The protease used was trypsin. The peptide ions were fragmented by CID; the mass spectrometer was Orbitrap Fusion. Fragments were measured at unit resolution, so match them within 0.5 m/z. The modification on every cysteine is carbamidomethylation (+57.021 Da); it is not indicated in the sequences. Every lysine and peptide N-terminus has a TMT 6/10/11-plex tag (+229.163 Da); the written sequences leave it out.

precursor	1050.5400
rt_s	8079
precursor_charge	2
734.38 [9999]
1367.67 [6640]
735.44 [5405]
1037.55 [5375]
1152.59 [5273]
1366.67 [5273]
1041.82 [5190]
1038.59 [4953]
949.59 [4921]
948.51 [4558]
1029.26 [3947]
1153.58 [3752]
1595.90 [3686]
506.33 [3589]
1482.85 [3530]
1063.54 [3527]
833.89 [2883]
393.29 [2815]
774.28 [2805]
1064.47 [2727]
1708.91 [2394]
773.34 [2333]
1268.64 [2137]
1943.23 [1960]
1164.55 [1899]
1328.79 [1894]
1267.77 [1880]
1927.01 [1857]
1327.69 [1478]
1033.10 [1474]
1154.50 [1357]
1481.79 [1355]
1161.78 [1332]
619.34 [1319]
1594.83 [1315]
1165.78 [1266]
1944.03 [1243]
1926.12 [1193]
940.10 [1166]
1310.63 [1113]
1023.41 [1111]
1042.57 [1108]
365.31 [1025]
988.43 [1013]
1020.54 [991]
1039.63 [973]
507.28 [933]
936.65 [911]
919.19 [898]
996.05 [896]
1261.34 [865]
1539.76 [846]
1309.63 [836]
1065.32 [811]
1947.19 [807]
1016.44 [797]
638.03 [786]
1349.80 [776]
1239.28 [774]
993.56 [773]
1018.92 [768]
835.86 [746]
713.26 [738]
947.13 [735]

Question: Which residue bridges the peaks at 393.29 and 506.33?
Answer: A difference of 113.04 is observed; it matches leucine or isoleucine (L/I), residue mass 113.08.

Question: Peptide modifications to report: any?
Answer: No modification to report.

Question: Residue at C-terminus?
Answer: Arginine, symbol R.

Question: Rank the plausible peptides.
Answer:
1) YLLDVDDTYPLATTDR [confident, 99%]

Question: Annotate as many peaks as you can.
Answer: 365.31 a1; 393.29 b1; 506.33 b2; 507.28 b2 M+1; 619.34 b3; 734.38 b4; 735.44 b4 M+1; 773.34 y7; 936.65 y8; 948.51 b6; 1020.54 y9-NH3; 1037.55 y9; 1041.82 parent-H2O(2+); 1063.54 b7; 1064.47 b7 M+1; 1152.59 y10; 1153.58 y10 M+1; 1164.55 b8; 1267.77 y11; 1309.63 b9-H2O; 1327.69 b9; 1349.80 y12-NH3; 1366.67 y12; 1481.79 y13; 1594.83 y14

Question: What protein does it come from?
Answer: Transmembrane protein (PAPYR_6318, A0ABQ8UFK2), residues 1575 to 1590.

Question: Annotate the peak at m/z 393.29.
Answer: The peak at m/z 393.29 is assigned to b1, which represents the first residue (Y), charge 1+.